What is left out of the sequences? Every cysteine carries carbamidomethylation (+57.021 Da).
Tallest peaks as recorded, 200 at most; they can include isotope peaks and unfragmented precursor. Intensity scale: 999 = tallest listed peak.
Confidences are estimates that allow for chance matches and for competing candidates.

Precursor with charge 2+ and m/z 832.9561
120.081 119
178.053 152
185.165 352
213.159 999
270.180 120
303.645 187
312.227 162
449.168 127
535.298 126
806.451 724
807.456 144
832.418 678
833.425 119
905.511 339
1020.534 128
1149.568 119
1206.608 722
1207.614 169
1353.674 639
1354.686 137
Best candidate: VLVFGEDVGTLGGVFR
Chance of being right: 99%
Runners-up: nothing close
Calculated mass: 1663.8934 Da | Precursor error: +2.6 ppm | Share of listed intensity explained: 80% | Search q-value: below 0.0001 | Measured neutral mass: 1663.898 Da | Order not fixed by the main ion series: V1-L2, G9-L11, G12-R16
Peak identities:
imm. F	120.081
a2	185.165
b2	213.159
b3	312.227
FGED internal	449.168
y5	535.298
y8	806.451
y8 isotope	807.456
y9	905.511
y10	1020.534
y11	1149.568
y12	1206.608
y12 isotope	1207.614
y13	1353.674
y13 isotope	1354.686

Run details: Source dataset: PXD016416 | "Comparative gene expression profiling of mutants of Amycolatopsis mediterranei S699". Sample from Amycolatopsis mediterranei S699. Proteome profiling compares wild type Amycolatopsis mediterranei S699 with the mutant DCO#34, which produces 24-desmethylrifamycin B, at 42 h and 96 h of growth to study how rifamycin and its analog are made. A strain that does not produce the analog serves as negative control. enzyme=trypsin. Instrument used: Q Exactive.